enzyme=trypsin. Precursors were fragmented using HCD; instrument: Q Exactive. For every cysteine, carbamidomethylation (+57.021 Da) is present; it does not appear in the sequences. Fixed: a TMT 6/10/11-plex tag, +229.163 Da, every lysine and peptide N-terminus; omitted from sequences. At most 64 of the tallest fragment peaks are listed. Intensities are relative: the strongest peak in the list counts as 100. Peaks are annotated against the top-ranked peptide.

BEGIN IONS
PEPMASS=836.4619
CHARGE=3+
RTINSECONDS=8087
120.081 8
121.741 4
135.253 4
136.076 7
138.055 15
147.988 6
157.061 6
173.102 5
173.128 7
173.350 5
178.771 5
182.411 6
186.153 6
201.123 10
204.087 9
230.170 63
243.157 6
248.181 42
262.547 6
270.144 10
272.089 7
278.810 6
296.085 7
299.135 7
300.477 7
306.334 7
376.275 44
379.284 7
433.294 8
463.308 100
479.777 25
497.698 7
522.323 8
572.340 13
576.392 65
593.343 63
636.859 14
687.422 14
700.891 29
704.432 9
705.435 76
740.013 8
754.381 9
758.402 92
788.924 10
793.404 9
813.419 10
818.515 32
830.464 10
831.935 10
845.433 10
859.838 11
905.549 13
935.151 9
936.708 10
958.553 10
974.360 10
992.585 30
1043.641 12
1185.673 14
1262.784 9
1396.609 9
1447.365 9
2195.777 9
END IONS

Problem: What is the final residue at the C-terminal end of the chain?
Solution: That is lysine (K).

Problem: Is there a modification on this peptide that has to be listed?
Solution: No modification to report.

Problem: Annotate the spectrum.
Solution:
mz,ion
376.275,y1
463.308,y2
576.392,y3
705.435,y4
818.515,y5
905.549,y6
992.585,y7
958.553,b7
479.777,b7^2
1185.673,b9
593.343,b9^2
636.859,b10^2
700.891,b11^2
758.402,b12^2
845.433,b14^2
687.422,y4-H2O
793.404,b13-NH3^2
830.464,precursor-H2O^3
173.128,internal-SL-CO
201.123,internal-SL
230.170,whole tag

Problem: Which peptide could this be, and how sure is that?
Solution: {"RTPSLSSLNSQDSSIEISK": "secure"}

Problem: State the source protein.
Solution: Kinase D-interacting substrate of 220 kDa (KIDINS220, Q9ULH0), residues 1356 to 1374.

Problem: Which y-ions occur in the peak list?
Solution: y1, y2, y3, y4, y5, y6 and y7.

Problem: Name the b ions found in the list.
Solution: b7, b9, b10, b11, b12 and b14.